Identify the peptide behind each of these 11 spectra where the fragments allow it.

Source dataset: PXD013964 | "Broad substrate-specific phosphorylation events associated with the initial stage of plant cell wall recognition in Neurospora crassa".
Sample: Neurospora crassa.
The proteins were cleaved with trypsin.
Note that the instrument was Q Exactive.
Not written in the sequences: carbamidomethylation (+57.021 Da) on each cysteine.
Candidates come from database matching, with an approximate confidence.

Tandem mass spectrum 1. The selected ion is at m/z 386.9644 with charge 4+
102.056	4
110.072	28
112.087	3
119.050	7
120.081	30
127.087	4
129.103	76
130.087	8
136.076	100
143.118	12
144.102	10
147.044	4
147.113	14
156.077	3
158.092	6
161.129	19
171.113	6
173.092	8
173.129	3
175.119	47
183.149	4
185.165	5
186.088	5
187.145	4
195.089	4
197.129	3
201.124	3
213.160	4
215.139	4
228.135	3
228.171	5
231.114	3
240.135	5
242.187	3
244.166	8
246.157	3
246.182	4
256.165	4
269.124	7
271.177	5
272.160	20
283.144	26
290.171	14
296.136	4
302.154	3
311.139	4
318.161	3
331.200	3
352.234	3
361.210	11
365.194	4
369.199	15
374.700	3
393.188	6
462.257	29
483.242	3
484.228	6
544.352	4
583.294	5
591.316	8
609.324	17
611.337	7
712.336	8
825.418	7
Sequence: VKVPTGHLEVDGHR selected as M+1
Est. probability: 0.99
Close rivals: none in contention
PTMs: none
Monoisotopic mass: 1542.8267 Da
Matched peaks:
| m/z | ion |
|---|---|
| 175.119 | y1+ |
| 369.199 | y3+ |
| 484.228 | y4+ |
| 583.294 | y5+ |
| 712.336 | y6+ |
| 825.418 | y7+ |
| 228.171 | b2+ |
| 158.092 | y1-NH3+ |
| 283.144 | y5-H2O++ |
| 296.136 | internal TGH |
| 393.188 | internal PTGH |
| 102.056 | imm E |
| 110.072 | imm H |
| 112.087 | imm R-NH3 |

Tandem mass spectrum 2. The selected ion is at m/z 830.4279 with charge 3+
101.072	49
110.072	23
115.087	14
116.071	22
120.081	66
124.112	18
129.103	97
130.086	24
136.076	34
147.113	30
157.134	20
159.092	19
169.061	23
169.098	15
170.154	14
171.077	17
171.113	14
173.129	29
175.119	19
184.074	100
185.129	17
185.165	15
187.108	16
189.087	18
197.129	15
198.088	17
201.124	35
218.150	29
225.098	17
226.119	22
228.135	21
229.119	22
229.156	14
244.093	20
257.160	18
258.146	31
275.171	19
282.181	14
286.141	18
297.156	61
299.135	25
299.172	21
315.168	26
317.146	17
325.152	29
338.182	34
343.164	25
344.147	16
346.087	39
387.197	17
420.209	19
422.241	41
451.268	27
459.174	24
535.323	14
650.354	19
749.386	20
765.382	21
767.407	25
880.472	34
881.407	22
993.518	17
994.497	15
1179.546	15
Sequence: STQLISHIIN[Deamidated]SLDAIDDDLFQK selected as M+2
Est. probability: 0.75
Close rivals: STQLISHIINSLDAIDDDLFQK selected as M+3 0.15
Matched peaks, taking the likeliest candidate:
| m/z | ion |
|---|---|
| 147.113 | y1+ |
| 275.171 | y2+ |
| 422.241 | y3+ |
| 535.323 | y4+ |
| 650.354 | y5+ |
| 765.382 | y6+ |
| 1179.546 | y10+ |
| 189.087 | b2+ |
| 317.146 | b3+ |
| 767.407 | b7+ |
| 129.103 | y1-H2O+ |
| 130.086 | y1-NH3+ |
| 257.160 | y2-H2O+ |
| 258.146 | y2-NH3+ |
| 171.077 | b2-H2O+ |
| 299.135 | b3-H2O+ |
| 749.386 | b7-H2O+ |
| 338.182 | internal ISH |
| 344.147 | internal IDD |
| 346.087 | internal DDD |
| 451.268 | internal LISH |
| 459.174 | internal IDDD |
| 101.072 | imm Q |
| 110.072 | imm H |
| 120.081 | imm F |

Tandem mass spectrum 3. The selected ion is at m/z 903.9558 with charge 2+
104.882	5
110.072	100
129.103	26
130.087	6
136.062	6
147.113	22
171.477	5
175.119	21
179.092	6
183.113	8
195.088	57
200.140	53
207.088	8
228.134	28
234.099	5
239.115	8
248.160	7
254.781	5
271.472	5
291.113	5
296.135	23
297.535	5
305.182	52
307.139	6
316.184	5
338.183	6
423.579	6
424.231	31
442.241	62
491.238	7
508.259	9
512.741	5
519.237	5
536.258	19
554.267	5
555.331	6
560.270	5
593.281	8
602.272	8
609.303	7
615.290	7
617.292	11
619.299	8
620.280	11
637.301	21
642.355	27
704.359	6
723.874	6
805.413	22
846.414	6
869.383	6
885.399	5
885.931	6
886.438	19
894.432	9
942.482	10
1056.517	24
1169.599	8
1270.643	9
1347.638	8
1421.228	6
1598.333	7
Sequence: NLNGHTINHYSIHGTK selected as M+1
Est. probability: 0.99
Close rivals: none in contention
PTMs: none
Monoisotopic mass: 1804.8969 Da
Matched peaks:
| m/z | ion |
|---|---|
| 147.113 | y1+ |
| 248.160 | y2+ |
| 305.182 | y3+ |
| 442.241 | y4+ |
| 555.331 | y5+ |
| 642.355 | y6+ |
| 805.413 | y7+ |
| 942.482 | y8+ |
| 1056.517 | y9+ |
| 1169.599 | y10+ |
| 1270.643 | y11+ |
| 704.359 | y12++ |
| 228.134 | b2+ |
| 536.258 | b5+ |
| 637.301 | b6+ |
| 129.103 | y1-H2O+ |
| 130.087 | y1-NH3+ |
| 424.231 | y4-H2O+ |
| 723.874 | y13-H2O++ |
| 519.237 | b5-NH3+ |
| 619.299 | b6-H2O+ |
| 620.280 | b6-NH3+ |
| 846.414 | b8-H2O+ |
| 617.292 | b11-H2O++ |
| 1347.638 | b12-NH3+ |
| 200.140 | a2+ |
| 508.259 | a5+ |
| 195.088 | internal GH |
| 239.115 | internal HT |
| 296.135 | internal GHT |
| 338.183 | internal SIH |
| 110.072 | imm H |

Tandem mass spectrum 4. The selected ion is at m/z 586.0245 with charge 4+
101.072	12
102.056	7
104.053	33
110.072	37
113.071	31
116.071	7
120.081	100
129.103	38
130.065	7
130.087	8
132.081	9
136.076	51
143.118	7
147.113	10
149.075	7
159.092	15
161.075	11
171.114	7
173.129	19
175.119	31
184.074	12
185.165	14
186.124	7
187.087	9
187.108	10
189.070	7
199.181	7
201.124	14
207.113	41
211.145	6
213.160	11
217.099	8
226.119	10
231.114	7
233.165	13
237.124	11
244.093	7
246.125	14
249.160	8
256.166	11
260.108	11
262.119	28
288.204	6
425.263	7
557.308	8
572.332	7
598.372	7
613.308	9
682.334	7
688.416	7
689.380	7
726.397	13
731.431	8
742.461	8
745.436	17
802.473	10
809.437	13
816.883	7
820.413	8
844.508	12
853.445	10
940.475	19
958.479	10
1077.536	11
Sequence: GMMQFLTYYQHSSGHFHLR selected as M+1
Est. probability: 0.90
Close rivals: none in contention
PTMs: none
Monoisotopic mass: 2339.0728 Da
Matched peaks:
| m/z | ion |
|---|---|
| 175.119 | y1+ |
| 288.204 | y2+ |
| 425.263 | y3+ |
| 572.332 | y4+ |
| 853.445 | y7+ |
| 940.475 | y8+ |
| 1077.536 | y9+ |
| 816.883 | y13++ |
| 189.070 | b2+ |
| 161.075 | a2+ |
| 101.072 | imm Q |
| 104.053 | imm M |
| 110.072 | imm H |
| 120.081 | imm F |
| 136.076 | imm Y |

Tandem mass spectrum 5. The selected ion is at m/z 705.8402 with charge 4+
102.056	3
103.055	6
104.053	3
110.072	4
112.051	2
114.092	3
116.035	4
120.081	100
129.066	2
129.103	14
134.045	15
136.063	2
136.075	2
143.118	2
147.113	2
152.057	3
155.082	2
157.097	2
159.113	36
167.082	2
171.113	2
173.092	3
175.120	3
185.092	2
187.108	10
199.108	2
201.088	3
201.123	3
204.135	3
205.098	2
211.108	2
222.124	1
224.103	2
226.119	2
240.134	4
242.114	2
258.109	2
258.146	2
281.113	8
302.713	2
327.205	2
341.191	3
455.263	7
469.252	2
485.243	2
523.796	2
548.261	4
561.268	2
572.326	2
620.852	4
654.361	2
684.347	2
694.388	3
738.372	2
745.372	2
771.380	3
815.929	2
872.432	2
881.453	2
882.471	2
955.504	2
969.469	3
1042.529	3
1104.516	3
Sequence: SVGGPETRFPIS[Phospho]PSGITSPTSSQQHGK selected as M+1
Est. probability: 0.35
Close rivals: SVGGPETRFPISPSGITS[Phospho]PTSSQQHGK selected as M+1 0.35; SVGGPETRFPISPSGIT[Phospho]SPTSSQQHGK selected as M+1 0.10; SVGGPETRFPISPS[Phospho]GITSPTSSQQHGK selected as M+1 0.05; something else 0.15
Matched peaks, taking the likeliest candidate:
| m/z | ion |
|---|---|
| 147.113 | y1+ |
| 204.135 | y2+ |
| 341.191 | y3+ |
| 469.252 | y4+ |
| 684.347 | y6+ |
| 771.380 | y7+ |
| 872.432 | y8+ |
| 969.469 | y9+ |
| 485.243 | y9++ |
| 187.108 | b2+ |
| 129.103 | y1-H2O+ |
| 226.119 | b3-H2O+ |
| 159.113 | a2+ |
| 143.118 | internal GI-CO |
| 155.082 | internal GP |
| 157.097 | internal VG |
| 167.082 | internal PS-H2O |
| 171.113 | internal GI |
| 185.092 | internal PS |
| 199.108 | internal PT |
| 224.103 | internal PSG-H2O |
| 240.134 | internal SGI-H2O |
| 242.114 | internal PSG |
| 258.146 | internal SGI |
| 102.056 | imm E |
| 110.072 | imm H |
| 120.081 | imm F |

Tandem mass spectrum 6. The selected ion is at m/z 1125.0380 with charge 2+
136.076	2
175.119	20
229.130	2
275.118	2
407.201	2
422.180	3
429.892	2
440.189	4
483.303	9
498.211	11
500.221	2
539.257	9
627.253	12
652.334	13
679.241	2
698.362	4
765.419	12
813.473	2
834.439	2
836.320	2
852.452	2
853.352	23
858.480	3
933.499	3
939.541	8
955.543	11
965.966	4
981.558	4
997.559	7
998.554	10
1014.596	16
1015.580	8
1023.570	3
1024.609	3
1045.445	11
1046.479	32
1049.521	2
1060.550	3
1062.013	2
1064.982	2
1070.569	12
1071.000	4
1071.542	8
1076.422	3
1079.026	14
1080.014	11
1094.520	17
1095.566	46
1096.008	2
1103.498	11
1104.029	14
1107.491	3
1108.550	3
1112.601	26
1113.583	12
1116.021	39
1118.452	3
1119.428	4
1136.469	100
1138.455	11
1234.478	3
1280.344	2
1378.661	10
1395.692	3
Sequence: VLNRPGGFRDPGEPEEYCR selected as M+1
Est. probability: 0.90
Close rivals: none in contention
PTMs: only the fixed ones
Monoisotopic mass: 2247.0491 Da
Matched peaks:
| m/z | ion |
|---|---|
| 175.119 | y1+ |
| 498.211 | y3+ |
| 627.253 | y4+ |
| 853.352 | y6+ |
| 1136.469 | y9+ |
| 483.303 | b4+ |
| 997.559 | b9+ |
| 1112.601 | b10+ |
| 1395.692 | b13+ |
| 698.362 | b13++ |
| 836.320 | y6-NH3+ |
| 1118.452 | y9-H2O+ |
| 1119.428 | y9-NH3+ |
| 1234.478 | y10-NH3+ |
| 1095.566 | b10-NH3+ |
| 1378.661 | b13-NH3+ |
| 1116.021 | prec-NH3++ |
| 679.241 | internal PEEYC |
| 136.076 | imm Y |
| 998.554 | b9+ 13C |

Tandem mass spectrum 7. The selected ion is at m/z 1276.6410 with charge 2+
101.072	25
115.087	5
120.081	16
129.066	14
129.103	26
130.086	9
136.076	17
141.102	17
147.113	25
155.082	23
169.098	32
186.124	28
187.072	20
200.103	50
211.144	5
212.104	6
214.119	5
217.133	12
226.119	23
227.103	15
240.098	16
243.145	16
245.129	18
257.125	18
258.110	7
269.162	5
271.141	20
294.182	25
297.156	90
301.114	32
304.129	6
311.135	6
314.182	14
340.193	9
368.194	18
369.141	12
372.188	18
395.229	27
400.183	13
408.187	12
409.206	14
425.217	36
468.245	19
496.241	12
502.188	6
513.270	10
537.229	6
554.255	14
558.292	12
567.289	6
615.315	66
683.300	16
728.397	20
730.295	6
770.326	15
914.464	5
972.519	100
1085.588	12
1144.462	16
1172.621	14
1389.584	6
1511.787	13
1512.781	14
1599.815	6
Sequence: GAAAPAQQEESPELSLPFIGYTFK selected as M+1
Est. probability: 0.98
Close rivals: none in contention
PTMs: none
Monoisotopic mass: 2550.2642 Da
Matched peaks:
| m/z | ion |
|---|---|
| 147.113 | y1+ |
| 294.182 | y2+ |
| 395.229 | y3+ |
| 558.292 | y4+ |
| 615.315 | y5+ |
| 728.397 | y6+ |
| 972.519 | y8+ |
| 129.066 | b2+ |
| 200.103 | b3+ |
| 271.141 | b4+ |
| 368.194 | b5+ |
| 567.289 | b7+ |
| 129.103 | y1-H2O+ |
| 130.086 | y1-NH3+ |
| 101.072 | a2+ |
| 243.145 | a4+ |
| 141.102 | internal AP-CO |
| 169.098 | internal AP |
| 211.144 | internal LP |
| 214.119 | internal AAA |
| 217.133 | internal PF-CO |
| 227.103 | internal PE |
| 240.098 | internal QE-H2O |
| 245.129 | internal PF |
| 257.125 | internal QQ |
| 258.110 | internal QE |
| 297.156 | internal PAQ |
| 425.217 | internal PAQQ |
| 554.255 | internal PAQQE |
| 683.300 | internal PAQQEE |
| 120.081 | imm F |
| 136.076 | imm Y |

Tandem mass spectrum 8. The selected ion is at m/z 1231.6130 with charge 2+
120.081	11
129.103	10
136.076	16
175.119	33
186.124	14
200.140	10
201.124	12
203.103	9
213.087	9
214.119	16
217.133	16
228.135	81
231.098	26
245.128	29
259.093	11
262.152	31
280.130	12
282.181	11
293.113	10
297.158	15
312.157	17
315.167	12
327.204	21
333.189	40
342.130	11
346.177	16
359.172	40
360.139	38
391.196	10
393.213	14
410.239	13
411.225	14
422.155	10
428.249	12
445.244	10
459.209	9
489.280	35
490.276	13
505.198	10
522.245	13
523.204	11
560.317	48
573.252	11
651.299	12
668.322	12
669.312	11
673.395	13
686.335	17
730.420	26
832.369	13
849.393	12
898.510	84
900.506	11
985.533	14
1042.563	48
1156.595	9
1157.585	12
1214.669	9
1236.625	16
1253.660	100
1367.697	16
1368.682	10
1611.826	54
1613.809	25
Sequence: LNVTEEYPFNPNGSPAGIAGVASR selected as M+2
Est. probability: 0.99
Close rivals: none in contention
PTMs: none
Monoisotopic mass: 2459.2081 Da
Matched peaks:
| m/z | ion |
|---|---|
| 175.119 | y1+ |
| 262.152 | y2+ |
| 333.189 | y3+ |
| 489.280 | y5+ |
| 560.317 | y6+ |
| 673.395 | y7+ |
| 730.420 | y8+ |
| 898.510 | y10+ |
| 985.533 | y11+ |
| 1042.563 | y12+ |
| 1156.595 | y13+ |
| 1253.660 | y14+ |
| 1367.697 | y15+ |
| 1611.826 | y17+ |
| 228.135 | b2+ |
| 327.204 | b3+ |
| 428.249 | b4+ |
| 686.335 | b6+ |
| 849.393 | b7+ |
| 245.128 | y2-NH3+ |
| 1236.625 | y14-NH3+ |
| 410.239 | b4-H2O+ |
| 411.225 | b4-NH3+ |
| 668.322 | b6-H2O+ |
| 669.312 | b6-NH3+ |
| 832.369 | b7-NH3+ |
| 200.140 | a2+ |
| 186.124 | internal NV-CO |
| 201.124 | internal VT |
| 203.103 | internal TE-CO |
| 213.087 | internal TE-H2O |
| 214.119 | internal NV |
| 231.098 | internal TE |
| 259.093 | internal EE |
| 293.113 | internal EY |
| 297.158 | internal NVT-H2O |
| 315.167 | internal NVT |
| 342.130 | internal TEE-H2O |
| 359.172 | internal PFN |
| 360.139 | internal TEE |
| 422.155 | internal EEY |
| 459.209 | internal VTEE |
| 523.204 | internal TEEY |
| 120.081 | imm F |
| 136.076 | imm Y |

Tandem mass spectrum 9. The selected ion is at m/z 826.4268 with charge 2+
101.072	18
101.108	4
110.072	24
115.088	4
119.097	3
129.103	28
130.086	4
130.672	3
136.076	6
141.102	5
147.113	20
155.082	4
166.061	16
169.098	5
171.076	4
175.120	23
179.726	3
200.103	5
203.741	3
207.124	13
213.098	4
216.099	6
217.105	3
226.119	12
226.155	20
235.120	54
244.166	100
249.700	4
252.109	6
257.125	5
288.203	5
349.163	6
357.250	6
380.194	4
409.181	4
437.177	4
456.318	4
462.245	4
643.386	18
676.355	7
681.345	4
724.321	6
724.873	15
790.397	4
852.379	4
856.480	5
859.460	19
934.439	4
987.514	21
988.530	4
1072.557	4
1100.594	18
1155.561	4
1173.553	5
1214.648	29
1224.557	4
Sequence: APGPQQTDGVSGAQIPK selected as M+1
Est. probability: 0.99
Close rivals: none in contention
PTMs: none
Monoisotopic mass: 1649.8373 Da
Matched peaks:
| m/z | ion |
|---|---|
| 147.113 | y1+ |
| 244.166 | y2+ |
| 357.250 | y3+ |
| 856.480 | y9+ |
| 1072.557 | y11+ |
| 790.397 | y16++ |
| 169.098 | b2+ |
| 226.119 | b3+ |
| 852.379 | b9+ |
| 129.103 | y1-H2O+ |
| 130.086 | y1-NH3+ |
| 226.155 | y2-H2O+ |
| 934.439 | b10-NH3+ |
| 141.102 | a2+ |
| 216.099 | internal SGA |
| 257.125 | internal GAQ |
| 380.194 | internal PGPQ |
| 101.072 | imm Q |
| 101.108 | imm K |

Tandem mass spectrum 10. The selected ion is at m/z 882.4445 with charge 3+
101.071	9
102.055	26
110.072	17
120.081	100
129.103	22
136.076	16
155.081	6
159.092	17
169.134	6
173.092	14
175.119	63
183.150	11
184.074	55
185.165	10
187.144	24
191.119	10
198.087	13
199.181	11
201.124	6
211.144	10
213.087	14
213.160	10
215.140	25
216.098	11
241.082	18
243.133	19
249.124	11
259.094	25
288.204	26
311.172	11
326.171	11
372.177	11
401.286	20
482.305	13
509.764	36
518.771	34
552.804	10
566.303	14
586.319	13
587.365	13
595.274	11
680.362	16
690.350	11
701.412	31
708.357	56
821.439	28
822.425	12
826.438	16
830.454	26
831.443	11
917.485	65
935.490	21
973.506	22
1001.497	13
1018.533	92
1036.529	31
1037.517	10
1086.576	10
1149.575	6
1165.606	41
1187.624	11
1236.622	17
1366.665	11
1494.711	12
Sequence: LPDEGPVLNTIEEAFTSENWIIR selected as M+2
Est. probability: 0.95
Close rivals: LPDEGPVLN[Deamidated]TIEEAFTSENWIIR selected as M+1 0.05
PTMs: none
Monoisotopic mass: 2642.3228 Da
Matched peaks, taking the likeliest candidate:
| m/z | ion |
|---|---|
| 175.119 | y1+ |
| 288.204 | y2+ |
| 401.286 | y3+ |
| 587.365 | y4+ |
| 701.412 | y5+ |
| 830.454 | y6+ |
| 917.485 | y7+ |
| 1018.533 | y8+ |
| 509.764 | y8++ |
| 1165.606 | y9+ |
| 1236.622 | y10+ |
| 1494.711 | y12+ |
| 211.144 | b2+ |
| 326.171 | b3+ |
| 708.357 | b7+ |
| 821.439 | b8+ |
| 935.490 | b9+ |
| 1036.529 | b10+ |
| 1001.497 | y8-NH3+ |
| 690.350 | b7-H2O+ |
| 183.150 | a2+ |
| 680.362 | a7+ |
| 155.081 | internal GP |
| 185.165 | internal VL-CO |
| 187.144 | internal TI-CO |
| 198.087 | internal NT-H2O |
| 213.087 | internal PD |
| 213.160 | internal VL |
| 215.140 | internal TI |
| 216.098 | internal NT |
| 241.082 | internal EE-H2O |
| 243.133 | internal IE |
| 249.124 | internal FT |
| 259.094 | internal EE |
| 372.177 | internal IEE |
| 595.274 | internal PDEGPV |
| 102.055 | imm E |
| 120.081 | imm F |
| 159.092 | imm W |

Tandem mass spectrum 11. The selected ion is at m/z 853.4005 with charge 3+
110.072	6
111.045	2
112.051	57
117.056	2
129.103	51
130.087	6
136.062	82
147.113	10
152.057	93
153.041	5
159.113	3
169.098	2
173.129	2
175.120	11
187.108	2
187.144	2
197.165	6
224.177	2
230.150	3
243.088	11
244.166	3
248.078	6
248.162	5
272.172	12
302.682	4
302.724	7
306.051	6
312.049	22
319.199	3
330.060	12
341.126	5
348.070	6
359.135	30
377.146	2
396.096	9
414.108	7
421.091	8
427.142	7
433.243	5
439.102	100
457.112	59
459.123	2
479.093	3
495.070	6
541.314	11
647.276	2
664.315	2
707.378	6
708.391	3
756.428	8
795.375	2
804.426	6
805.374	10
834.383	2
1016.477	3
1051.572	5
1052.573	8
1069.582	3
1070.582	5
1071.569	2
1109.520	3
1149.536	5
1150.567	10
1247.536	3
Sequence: KLSVSGNNEQARDSGAET[Phospho]SINATK selected as M+1
Est. probability: 0.30
Close rivals: KLSVSGNNEQARDSGAETS[Phospho]INATK selected as M+1 0.25; KLSVSGNNEQARDS[Phospho]GAETSINATK selected as M+1 0.15; KLSVS[Phospho]GNNEQARDSGAETSINATK selected as M+1 0.10; something else 0.20
Matched peaks, taking the likeliest candidate:
| m/z | ion |
|---|---|
| 147.113 | y1+ |
| 248.162 | y2+ |
| 319.199 | y3+ |
| 433.243 | y4+ |
| 129.103 | y1-H2O+ |
| 130.087 | y1-NH3+ |
| 230.150 | y2-H2O+ |
| 1016.477 | y20-H3PO4++ |
| 1109.520 | y22-H3PO4++ |
| 224.177 | b2-H2O+ |